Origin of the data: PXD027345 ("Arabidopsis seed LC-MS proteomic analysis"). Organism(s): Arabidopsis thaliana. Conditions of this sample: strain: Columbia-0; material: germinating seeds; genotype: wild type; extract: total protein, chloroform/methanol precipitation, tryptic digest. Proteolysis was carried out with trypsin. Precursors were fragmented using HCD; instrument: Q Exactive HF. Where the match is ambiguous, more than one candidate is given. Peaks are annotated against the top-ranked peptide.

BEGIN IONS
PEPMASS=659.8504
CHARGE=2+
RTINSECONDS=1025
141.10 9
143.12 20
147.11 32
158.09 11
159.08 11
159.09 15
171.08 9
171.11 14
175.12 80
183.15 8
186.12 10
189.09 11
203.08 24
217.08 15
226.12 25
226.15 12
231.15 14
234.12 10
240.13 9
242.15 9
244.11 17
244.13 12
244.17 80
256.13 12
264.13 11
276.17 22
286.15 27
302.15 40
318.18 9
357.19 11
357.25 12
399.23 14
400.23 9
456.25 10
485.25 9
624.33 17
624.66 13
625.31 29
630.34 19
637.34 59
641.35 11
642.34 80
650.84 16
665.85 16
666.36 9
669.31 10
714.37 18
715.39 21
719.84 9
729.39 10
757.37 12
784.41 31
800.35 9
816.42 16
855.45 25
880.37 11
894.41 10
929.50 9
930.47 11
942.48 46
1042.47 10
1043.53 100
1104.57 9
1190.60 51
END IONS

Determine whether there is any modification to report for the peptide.
No, none.

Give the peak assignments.
175.12 → y1 +R
637.34 → y5
784.41 → y6 +F
855.45 → y7 +A
942.48 → y8 +S
1043.53 → y9 +T
1190.60 → y10 +F
276.17 → b2 +KF
158.09 → y1-NH3
286.15 → y2-H2O
650.84 → p-H2O++

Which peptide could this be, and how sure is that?
KFTSAFPHVER - 99%